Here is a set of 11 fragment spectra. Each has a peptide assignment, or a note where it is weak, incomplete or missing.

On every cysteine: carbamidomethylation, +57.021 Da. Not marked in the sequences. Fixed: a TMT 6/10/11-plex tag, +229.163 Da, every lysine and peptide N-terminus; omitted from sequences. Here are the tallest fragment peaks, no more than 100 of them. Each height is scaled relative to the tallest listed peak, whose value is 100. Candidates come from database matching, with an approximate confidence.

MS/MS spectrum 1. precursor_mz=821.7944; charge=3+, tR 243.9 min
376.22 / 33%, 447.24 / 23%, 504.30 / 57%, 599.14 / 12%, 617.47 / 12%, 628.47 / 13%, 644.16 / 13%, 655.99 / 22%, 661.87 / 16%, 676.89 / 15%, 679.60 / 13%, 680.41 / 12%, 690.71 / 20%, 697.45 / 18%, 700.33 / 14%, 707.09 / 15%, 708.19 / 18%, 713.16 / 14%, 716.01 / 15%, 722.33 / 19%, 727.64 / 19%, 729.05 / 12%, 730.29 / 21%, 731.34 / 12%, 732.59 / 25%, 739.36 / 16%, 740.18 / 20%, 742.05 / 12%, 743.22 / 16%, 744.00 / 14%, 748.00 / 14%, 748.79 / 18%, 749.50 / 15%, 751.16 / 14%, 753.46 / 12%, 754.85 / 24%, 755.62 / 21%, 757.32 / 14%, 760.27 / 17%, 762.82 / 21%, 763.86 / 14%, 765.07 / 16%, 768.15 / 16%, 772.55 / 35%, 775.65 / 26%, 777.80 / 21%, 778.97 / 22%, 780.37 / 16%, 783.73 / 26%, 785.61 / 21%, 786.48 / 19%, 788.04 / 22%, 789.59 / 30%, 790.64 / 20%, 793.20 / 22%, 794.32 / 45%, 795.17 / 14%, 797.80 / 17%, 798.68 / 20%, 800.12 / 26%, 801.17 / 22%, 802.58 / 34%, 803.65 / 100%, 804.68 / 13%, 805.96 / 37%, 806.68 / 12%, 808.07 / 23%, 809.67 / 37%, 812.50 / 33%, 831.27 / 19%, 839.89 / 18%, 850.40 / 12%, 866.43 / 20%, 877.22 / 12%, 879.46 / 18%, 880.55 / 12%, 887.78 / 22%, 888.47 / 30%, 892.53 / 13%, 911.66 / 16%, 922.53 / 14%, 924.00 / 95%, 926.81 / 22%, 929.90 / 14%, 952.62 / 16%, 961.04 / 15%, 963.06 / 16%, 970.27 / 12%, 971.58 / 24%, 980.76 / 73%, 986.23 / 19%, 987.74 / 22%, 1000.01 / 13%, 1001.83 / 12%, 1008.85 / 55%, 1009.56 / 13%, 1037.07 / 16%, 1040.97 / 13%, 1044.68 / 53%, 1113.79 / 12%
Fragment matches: none
Likeliest peptide: no confident match

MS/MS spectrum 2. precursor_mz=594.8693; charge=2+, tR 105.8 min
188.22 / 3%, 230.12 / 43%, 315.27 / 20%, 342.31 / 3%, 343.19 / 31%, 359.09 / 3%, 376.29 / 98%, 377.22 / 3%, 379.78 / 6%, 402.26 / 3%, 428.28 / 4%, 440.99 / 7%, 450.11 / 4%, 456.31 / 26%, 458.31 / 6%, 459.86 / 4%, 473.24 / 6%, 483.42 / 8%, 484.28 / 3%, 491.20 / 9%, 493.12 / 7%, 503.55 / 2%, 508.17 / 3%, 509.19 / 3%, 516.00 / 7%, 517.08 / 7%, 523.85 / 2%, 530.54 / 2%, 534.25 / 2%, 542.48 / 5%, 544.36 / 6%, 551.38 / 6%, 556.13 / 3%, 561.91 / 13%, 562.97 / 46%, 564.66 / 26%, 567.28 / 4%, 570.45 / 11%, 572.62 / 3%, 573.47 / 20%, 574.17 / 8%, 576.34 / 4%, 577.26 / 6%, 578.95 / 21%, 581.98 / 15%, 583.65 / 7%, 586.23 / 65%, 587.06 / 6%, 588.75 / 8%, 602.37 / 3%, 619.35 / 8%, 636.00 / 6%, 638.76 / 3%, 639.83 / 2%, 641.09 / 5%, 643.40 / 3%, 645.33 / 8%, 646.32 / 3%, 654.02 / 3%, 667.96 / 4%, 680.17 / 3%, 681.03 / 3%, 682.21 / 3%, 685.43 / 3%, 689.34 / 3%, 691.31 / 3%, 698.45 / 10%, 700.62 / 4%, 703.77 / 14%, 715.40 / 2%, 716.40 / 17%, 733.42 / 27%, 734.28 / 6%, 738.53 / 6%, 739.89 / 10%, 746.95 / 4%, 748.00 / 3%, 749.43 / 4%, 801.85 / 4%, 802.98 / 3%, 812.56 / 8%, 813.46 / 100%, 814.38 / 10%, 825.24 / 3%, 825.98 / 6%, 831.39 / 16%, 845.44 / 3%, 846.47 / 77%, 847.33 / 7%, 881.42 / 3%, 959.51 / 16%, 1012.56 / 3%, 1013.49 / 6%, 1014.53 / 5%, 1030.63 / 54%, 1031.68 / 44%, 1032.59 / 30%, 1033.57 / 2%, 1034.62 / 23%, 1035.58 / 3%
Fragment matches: a1 315.27 | b1 343.19 | y1 376.29 | y1 iso1 377.22 | y2-H2O 473.24 | y2 491.20 | b3 570.45 | precursor-H2O^2 586.23 | y4-NH3 602.37 | y4 619.35 | b5 698.45 | b6 813.46 | b6 iso1 814.38 | y6 846.47 | y6 iso1 847.33
Likeliest peptide: IVQAGDK, 0.30 or LVQAGDK, 0.30 or something else, 0.40

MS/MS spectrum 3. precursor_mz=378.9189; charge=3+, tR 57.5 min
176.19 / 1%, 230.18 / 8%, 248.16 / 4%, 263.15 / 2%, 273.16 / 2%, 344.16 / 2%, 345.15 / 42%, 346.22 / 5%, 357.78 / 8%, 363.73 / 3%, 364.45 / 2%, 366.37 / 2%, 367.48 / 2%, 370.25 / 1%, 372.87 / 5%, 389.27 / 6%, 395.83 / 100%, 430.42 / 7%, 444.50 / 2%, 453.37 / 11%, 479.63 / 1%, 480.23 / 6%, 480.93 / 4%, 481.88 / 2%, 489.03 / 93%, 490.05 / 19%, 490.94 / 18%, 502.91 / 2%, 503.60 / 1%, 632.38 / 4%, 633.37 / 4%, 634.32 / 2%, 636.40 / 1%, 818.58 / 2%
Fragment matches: none
Likeliest peptide: no reliable match

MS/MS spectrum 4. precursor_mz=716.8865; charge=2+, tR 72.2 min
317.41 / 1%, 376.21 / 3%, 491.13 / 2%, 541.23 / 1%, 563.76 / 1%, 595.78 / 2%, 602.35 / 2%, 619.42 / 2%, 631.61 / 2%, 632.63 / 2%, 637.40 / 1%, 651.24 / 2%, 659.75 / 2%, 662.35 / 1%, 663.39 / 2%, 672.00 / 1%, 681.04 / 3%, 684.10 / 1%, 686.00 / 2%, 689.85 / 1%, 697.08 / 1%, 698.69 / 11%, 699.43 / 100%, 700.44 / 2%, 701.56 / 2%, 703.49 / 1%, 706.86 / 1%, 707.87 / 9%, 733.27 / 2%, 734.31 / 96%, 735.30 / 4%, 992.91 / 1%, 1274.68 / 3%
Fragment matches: none
Likeliest peptide: no reliable match

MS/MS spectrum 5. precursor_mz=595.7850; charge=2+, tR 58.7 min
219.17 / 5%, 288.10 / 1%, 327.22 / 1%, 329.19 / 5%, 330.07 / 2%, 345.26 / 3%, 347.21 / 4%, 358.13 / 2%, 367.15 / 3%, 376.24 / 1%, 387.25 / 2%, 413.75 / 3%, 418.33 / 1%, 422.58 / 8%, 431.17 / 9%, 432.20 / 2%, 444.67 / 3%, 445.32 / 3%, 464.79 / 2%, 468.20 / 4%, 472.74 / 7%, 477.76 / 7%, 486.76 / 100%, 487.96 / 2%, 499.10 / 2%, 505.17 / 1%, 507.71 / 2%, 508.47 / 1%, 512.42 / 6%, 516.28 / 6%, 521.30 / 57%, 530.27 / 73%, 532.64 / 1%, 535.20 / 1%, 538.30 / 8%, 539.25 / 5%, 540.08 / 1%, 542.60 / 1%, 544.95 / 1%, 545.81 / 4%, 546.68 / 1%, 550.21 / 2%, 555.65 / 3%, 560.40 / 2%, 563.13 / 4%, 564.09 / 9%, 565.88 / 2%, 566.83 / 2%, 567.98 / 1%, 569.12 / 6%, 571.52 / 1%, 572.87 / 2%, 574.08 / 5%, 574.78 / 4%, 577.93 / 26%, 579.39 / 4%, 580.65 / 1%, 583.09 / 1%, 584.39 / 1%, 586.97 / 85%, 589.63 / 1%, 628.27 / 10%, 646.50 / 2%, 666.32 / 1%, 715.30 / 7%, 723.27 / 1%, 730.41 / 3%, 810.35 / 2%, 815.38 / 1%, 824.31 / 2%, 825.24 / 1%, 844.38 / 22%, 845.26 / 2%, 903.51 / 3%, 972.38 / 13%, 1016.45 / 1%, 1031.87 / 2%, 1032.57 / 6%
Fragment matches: y2 219.17 | y3-H2O 329.19 | y3 347.21 | b1 367.15 | b5^2 422.58 | b2 468.20 | b6^2 486.76 | b7-H2O^2 521.30 | b7^2 530.27 | precursor-H2O^2 586.97 | b3 628.27 | b4 715.30 | y7 824.31 | y7 iso1 825.24 | b5 844.38 | b5 iso1 845.26 | b6 972.38
Likeliest peptide: HTCSEQSL, 0.90
Modified residues: only the fixed ones
Calculated monoisotopic mass: 1189.5600 Da
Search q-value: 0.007
From protein: Isoform 2 of Mannan-binding lectin serine protease 2 (Masp2, Q9JJS8-2)
Location: 178-185

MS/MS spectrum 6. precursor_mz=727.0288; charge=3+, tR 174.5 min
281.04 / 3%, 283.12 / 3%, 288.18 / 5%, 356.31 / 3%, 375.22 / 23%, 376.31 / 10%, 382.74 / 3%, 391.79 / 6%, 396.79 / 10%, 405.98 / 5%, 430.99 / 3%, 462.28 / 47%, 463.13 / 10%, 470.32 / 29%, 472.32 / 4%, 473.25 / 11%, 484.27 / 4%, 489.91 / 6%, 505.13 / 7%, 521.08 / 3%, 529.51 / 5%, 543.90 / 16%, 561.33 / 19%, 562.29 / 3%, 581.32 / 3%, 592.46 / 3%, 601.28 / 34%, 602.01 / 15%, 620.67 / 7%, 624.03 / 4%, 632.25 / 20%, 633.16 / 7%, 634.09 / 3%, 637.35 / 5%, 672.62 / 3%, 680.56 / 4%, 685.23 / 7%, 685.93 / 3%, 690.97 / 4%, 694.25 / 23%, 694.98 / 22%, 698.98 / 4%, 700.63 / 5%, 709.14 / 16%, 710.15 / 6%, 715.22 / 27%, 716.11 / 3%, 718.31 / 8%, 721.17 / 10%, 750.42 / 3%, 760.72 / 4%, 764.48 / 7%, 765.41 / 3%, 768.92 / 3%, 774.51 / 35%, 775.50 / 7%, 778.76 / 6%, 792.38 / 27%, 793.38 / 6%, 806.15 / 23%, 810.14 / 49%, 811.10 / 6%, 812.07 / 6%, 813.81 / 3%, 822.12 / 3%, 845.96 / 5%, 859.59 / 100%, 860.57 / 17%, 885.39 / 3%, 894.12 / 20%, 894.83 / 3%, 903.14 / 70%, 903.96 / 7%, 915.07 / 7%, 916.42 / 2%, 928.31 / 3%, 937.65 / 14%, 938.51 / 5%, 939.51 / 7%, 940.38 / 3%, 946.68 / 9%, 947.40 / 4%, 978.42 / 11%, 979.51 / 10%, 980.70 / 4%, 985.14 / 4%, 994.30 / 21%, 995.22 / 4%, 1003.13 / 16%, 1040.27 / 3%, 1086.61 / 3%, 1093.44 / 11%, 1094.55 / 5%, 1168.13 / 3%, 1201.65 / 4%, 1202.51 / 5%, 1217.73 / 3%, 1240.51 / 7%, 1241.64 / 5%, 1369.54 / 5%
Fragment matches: y2 288.18 | b5^2 396.79 | y9^2 543.90 | y5 or y10^2 601.28 | b4 632.25 | b4 iso1 633.16 | y11^2 694.25 | precursor-H2O^3 721.17 | y12^2 774.51 | b5 792.38 | b5 iso1 793.38 | b14-H2O^2 937.65 | b14^2 946.68 | b6 978.42 | b15^2 1003.13 | y9 1086.61 | b7 1093.44 | b7 iso1 1094.55 | y10 1201.65
Likeliest peptide: DSLSCWDPEMQSLLLR, 0.45 or something else, 0.55

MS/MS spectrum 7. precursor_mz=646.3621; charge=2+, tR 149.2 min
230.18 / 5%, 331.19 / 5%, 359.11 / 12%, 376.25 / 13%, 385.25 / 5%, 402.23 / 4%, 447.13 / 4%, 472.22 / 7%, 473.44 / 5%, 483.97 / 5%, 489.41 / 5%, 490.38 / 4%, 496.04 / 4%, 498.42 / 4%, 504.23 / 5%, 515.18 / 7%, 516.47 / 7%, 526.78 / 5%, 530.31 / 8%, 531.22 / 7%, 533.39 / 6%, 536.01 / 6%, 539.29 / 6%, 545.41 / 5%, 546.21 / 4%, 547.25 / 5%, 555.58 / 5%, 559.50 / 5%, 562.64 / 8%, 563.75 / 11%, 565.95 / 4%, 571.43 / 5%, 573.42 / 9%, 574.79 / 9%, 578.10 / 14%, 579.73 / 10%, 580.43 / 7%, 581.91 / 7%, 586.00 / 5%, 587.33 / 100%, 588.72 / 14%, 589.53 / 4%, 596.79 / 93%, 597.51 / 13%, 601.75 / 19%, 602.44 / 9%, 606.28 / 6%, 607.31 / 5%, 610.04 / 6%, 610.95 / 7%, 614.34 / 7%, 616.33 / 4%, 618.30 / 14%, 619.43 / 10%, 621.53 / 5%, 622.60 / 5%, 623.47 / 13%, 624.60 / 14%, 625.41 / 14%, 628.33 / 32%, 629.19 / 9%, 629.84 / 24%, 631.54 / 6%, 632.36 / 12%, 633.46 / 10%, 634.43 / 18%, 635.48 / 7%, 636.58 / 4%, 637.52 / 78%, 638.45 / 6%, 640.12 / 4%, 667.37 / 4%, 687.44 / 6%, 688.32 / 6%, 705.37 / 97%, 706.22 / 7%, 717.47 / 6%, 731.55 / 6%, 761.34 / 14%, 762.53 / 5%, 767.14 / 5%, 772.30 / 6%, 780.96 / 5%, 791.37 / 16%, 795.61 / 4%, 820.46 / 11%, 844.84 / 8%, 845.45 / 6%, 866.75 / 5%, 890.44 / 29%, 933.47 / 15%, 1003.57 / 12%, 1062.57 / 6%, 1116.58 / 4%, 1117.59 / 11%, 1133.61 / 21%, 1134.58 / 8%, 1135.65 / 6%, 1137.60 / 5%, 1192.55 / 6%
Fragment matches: a1 331.19 | b1 359.11 | y3-NH3 385.25 | y3 402.23 | b2 472.22 | b3 587.33 | a4 616.33 | precursor-H2O^2 637.52 | y6 705.37 | y6 iso1 706.22 | b5 791.37 | y7 820.46 | b6 890.44 | y8 933.47 | b7 1003.57 | b8 1117.59
Likeliest peptide: EIDGFVLNR, 0.90
Modified residues: only the fixed ones
Calculated monoisotopic mass: 1290.7135 Da
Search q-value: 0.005
From protein: Lambda-crystallin homolog (Cryl1, Q811X6)
Location: 189-197

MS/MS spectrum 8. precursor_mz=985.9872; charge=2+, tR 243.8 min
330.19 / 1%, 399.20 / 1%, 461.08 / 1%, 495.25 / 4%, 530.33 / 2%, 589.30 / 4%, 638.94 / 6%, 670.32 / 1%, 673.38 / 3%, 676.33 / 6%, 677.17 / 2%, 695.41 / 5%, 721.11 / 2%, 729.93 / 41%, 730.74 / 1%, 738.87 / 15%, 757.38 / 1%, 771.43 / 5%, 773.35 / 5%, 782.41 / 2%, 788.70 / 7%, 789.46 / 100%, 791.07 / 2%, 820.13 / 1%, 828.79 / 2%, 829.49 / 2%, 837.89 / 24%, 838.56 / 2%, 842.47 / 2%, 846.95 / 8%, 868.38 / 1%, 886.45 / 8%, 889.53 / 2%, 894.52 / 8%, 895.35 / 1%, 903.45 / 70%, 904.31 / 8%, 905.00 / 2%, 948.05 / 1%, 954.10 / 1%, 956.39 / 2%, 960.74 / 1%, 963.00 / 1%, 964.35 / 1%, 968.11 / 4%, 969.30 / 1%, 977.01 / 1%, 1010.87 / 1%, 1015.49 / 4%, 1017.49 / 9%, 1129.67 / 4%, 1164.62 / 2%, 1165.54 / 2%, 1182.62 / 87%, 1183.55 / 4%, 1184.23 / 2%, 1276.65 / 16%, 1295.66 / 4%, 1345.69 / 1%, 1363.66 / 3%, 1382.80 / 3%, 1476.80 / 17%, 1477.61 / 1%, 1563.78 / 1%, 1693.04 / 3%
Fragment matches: none
Likeliest peptide: unidentified

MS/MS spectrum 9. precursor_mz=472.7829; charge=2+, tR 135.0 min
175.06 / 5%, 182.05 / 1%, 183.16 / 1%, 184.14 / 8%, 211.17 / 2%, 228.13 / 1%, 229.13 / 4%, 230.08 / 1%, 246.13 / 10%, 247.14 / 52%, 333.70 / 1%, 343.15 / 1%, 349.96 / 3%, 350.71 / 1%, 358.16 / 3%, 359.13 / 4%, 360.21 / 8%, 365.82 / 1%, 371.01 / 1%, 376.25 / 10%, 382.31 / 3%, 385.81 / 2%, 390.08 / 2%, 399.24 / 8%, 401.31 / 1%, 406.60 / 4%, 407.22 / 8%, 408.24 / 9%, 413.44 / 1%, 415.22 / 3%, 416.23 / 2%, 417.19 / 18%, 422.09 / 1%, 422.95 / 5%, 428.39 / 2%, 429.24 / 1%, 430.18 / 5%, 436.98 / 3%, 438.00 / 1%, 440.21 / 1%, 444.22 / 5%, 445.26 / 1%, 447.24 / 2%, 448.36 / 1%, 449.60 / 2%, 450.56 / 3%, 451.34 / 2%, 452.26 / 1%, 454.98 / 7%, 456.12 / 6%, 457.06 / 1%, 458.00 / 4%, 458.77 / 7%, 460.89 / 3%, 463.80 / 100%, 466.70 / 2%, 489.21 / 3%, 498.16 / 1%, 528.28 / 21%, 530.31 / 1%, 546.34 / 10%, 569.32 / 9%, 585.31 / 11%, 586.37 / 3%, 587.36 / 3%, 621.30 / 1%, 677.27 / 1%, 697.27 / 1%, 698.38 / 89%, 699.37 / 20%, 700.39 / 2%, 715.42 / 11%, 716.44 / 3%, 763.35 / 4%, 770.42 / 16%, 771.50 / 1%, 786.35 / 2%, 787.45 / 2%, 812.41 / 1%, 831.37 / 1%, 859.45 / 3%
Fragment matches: none
Likeliest peptide: not identified

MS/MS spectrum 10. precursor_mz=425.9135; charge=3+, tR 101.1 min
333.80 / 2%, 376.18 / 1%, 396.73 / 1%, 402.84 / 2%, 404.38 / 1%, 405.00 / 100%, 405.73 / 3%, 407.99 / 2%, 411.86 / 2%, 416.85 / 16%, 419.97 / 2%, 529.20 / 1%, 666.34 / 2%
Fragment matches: none
Likeliest peptide: no peptide assigned

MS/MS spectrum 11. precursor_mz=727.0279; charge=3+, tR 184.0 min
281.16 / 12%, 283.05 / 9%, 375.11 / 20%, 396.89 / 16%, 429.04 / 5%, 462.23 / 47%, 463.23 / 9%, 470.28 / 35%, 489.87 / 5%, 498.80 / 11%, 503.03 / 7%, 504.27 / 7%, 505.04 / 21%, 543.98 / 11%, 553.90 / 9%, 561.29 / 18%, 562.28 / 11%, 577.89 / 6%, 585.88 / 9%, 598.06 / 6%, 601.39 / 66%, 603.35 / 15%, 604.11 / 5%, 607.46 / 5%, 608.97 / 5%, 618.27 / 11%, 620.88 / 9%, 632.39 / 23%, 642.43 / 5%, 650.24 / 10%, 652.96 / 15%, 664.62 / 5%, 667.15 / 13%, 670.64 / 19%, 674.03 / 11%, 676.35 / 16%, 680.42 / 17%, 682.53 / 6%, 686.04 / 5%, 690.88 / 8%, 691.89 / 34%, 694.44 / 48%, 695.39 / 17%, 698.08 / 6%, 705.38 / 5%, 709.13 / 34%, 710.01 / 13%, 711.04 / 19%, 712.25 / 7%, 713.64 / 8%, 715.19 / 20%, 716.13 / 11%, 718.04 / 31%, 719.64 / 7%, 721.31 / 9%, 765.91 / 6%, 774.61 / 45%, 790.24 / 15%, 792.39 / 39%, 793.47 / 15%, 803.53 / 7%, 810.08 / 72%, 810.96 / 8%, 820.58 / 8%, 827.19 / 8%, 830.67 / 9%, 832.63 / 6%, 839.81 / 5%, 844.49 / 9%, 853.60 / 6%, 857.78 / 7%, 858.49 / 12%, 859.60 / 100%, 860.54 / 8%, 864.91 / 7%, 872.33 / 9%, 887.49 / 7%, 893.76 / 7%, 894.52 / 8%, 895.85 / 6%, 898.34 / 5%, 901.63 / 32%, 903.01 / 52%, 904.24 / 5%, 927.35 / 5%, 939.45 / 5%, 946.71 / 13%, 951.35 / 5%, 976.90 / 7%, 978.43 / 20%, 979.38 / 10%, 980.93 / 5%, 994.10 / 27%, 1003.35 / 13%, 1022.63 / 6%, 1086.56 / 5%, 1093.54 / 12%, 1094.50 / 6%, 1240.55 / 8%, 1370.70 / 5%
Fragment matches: y9^2 543.98 | y5 601.39 | b4 632.39 | y11^2 694.44 | precursor-H2O^3 721.31 | y12^2 774.61 | b11^2 790.24 | b5 792.39 | b5 iso1 793.47 | b14^2 946.71 | b6 978.43 | b6 iso1 979.38 | b15-H2O^2 994.10 | b15^2 1003.35 | y9 1086.56 | b7 1093.54 | b7 iso1 1094.50 | y11-NH3 1370.70
Likeliest peptide: DSLSCWDPEMQSLLLR, 0.50 or something else, 0.50

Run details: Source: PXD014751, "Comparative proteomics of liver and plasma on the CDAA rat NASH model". Derived from Rattus norvegicus. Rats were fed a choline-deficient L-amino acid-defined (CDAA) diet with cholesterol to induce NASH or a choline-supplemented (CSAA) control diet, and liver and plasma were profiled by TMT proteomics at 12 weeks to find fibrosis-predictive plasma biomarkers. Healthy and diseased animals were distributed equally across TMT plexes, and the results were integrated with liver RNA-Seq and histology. Sample conditions: strain: Han Wistar (RjHan:WI); time: 12 weeks on diet; diet: CDAA and CSAA animals mixed in one TMT plex. Proteolysis: trypsin. Fragmentation was carried out by CID, with Orbitrap Fusion Lumos as the instrument. Fragments were measured at unit resolution, so match them within 0.5 m/z.